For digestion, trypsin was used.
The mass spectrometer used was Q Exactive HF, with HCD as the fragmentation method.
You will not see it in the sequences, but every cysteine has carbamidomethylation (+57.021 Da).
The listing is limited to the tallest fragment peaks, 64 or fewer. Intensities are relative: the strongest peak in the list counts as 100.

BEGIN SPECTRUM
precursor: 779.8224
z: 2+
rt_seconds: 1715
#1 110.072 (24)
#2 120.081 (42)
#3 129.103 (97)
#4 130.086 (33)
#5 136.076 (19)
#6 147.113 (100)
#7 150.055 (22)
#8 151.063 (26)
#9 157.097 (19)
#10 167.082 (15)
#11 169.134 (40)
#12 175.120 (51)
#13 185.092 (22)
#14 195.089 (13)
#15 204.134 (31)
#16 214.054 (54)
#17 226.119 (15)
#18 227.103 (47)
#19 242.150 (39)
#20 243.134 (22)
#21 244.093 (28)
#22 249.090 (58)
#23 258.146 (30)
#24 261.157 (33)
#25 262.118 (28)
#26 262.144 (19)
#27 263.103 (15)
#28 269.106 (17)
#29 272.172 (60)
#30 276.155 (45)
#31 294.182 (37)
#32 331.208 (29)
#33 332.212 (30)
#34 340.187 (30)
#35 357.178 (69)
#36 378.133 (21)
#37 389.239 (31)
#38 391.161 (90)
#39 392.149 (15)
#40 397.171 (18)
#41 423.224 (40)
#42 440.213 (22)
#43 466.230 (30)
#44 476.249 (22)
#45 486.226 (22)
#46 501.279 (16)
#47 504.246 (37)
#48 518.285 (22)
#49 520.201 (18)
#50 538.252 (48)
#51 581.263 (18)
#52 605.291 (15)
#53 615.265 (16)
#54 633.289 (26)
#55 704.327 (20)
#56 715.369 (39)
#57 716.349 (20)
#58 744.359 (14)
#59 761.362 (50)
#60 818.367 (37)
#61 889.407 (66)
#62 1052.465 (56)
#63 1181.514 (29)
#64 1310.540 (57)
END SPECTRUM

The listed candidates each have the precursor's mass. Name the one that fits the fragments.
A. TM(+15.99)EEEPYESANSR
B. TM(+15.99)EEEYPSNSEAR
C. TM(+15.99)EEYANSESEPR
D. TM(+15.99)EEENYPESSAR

Answer: C

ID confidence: 0.99
Ions assigned: 175.120 is y1, 272.172 is y2, 704.327 is y6, 818.367 is y7, 889.407 is y8, 1052.465 is y9, 1181.514 is y10, 1310.540 is y11, 249.090 is b2, 378.133 is b3, 185.092 is b2-CH4SO, 136.076 is imm Y